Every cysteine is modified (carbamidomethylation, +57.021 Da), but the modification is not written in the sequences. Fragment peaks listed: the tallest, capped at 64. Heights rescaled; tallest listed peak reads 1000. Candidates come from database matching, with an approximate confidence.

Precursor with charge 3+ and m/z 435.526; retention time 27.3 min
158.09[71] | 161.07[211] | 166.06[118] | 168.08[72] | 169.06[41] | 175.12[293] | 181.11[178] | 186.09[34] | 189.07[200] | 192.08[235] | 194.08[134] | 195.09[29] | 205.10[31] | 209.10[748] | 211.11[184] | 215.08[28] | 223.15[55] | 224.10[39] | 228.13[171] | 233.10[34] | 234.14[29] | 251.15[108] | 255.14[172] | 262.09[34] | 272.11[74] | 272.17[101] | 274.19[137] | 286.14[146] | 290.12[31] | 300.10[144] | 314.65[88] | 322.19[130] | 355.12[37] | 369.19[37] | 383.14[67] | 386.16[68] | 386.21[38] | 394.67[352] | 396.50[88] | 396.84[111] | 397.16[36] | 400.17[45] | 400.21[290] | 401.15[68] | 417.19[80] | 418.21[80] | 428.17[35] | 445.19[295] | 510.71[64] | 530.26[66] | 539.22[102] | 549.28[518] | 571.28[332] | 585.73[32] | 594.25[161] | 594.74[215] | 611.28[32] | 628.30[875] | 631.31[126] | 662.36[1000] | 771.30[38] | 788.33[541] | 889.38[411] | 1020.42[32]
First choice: VQGMTCGHCVR, probability 0.99
Mods: only the fixed ones | Bonds covered: 8 of 10 | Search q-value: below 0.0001 | Order not shown by the fragments: V1-Q2, H8-C9
Peak assignments:
158.09 → y1-NH3
161.07 → int. GM-CO
175.12 → y1
186.09 → int. QG
189.07 → int. GM
195.09 → int. GH
205.10 → int. MT-CO
211.11 → b2-NH3
215.08 → int. MT-H2O
228.13 → b2
233.10 → int. MT
262.09 → int. TC
272.11 → int. GMT-H2O
274.19 → y2
286.14 → y4++
290.12 → int. GMT
314.65 → y5++
355.12 → int. CGH
386.16 → y6-NH3++
394.67 → y6++
417.19 → y3-NH3
445.19 → y7++
510.71 → y8++
539.22 → y9++
571.28 → y4
594.25 → y10-H2O++
594.74 → y10-NH3++
611.28 → y5-NH3
628.30 → y5
771.30 → y6-NH3
788.33 → y6
889.38 → y7
1020.42 → y8

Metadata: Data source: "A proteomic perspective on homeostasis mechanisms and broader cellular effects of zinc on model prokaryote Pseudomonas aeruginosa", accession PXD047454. Taxonomy: Pseudomonas aeruginosa PAO1. The sample: material: cells; medium: M9 minimal medium; time: 16 h (mid-log phase). Protease for the digest: trypsin. Instrument for these spectra: Q Exactive.